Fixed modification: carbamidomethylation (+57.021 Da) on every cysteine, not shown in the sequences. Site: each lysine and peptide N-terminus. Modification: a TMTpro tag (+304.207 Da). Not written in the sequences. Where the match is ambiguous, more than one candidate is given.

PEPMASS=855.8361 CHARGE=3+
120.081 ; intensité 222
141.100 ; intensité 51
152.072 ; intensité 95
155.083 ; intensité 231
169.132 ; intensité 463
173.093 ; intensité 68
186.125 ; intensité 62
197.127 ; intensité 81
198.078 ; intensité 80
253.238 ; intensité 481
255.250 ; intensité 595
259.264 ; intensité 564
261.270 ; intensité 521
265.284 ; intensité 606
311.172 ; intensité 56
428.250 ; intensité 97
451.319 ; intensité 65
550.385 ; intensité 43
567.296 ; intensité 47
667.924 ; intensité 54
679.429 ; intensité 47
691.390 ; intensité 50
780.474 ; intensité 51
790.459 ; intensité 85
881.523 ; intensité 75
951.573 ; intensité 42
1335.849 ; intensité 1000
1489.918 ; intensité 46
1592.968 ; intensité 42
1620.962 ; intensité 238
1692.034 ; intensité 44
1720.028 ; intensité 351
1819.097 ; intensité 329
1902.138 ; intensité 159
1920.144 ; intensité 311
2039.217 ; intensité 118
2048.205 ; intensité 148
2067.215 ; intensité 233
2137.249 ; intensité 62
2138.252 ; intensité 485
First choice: VETGVLKPGMVVTFAPVNV
Estimated confidence: 0.99
Elemental formula: C106[13C]14H199N23[15N]4O31S
Precursor mass error: -1.3 ppm
Intensity explained: 56%
Bond coverage: 10 of 18
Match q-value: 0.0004
Measured neutral mass: 2564.486 Da
Specificity: one end was not made by the enzyme
Interpreted peaks: 1335.85: b(7)+; 2138.25: b(15)+; 169.13: internal-PV-CO; 1720.03: b(11)+; 1819.10: b(12)+; 1920.14: b(13)+; 1620.96: b(10)+; 2067.22: b(14)+; 155.08: internal-PG; 120.08: imm F; 1902.14: b(13)-H2O+; 2039.22: a(14)+; 428.25: y(4)+; 790.46: b(5)+; 197.13: internal-PV; 311.17: internal-PVN; 691.39: b(4)+; 1489.92: b(9)+; 1692.03: a(11)+; 1592.97: a(10)+; 951.57: b(13)-H2O++

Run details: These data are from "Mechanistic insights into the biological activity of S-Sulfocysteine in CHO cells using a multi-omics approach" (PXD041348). The sample was sourced from Cricetulus griseus. Recorded for this sample: run type: fraction series; strain: CHO-K1 GS; material: cells; extract: tryptic peptides, high pH reversed-phase fraction; fraction: fraction 4. Enzyme: trypsin. Instrument of acquisition: timsTOF Pro.